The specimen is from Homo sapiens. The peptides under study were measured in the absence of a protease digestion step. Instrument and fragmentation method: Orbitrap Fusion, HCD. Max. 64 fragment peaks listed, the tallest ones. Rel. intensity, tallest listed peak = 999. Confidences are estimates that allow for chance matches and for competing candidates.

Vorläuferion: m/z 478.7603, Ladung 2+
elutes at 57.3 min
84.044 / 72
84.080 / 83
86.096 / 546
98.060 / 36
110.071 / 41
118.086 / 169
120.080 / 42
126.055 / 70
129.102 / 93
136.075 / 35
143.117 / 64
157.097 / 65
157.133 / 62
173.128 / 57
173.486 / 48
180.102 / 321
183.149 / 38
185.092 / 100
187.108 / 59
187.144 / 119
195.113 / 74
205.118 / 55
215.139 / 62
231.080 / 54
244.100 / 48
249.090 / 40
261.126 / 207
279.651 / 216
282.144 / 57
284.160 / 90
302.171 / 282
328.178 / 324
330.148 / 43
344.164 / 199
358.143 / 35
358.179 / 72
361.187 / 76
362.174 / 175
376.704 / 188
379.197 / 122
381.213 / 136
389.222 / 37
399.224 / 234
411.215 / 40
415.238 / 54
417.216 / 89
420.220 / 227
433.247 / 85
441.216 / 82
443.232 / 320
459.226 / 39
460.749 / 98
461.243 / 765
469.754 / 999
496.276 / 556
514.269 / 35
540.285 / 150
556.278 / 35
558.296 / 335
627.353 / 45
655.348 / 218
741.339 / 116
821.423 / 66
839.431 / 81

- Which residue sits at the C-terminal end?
  Valine (V).

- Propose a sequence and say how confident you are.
  - IM[Oxidation]TVPPPSV (confident)

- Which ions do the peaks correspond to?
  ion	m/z
L/I immonium	86.096
y1	118.086
int. PS-CO	157.097
int. PS	185.092
y2-H2O	187.108
int. PP	195.113
y2	205.118
int. M[Oxidation]T-H2O	231.080
int. M[Oxidation]T	249.090
b2	261.126
int. PPS	282.144
y3-H2O	284.160
y3	302.171
b3-H2O	344.164
b3	362.174
int. PPPS	379.197
y4-H2O	381.213
y4	399.224
a4	433.247
b4-H2O	443.232
b4	461.243
p-H2O++	469.754
y5	496.276
b5-H2O	540.285
b5	558.296
a6	627.353
b6	655.348
b8-H2O	821.423
b8	839.431

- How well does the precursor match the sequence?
  Theoretical m/z 478.7597; mass error +1.2 ppm.

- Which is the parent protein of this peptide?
  TraB domain-containing protein (TRABD, Q9H4I3), residues 317 to 325.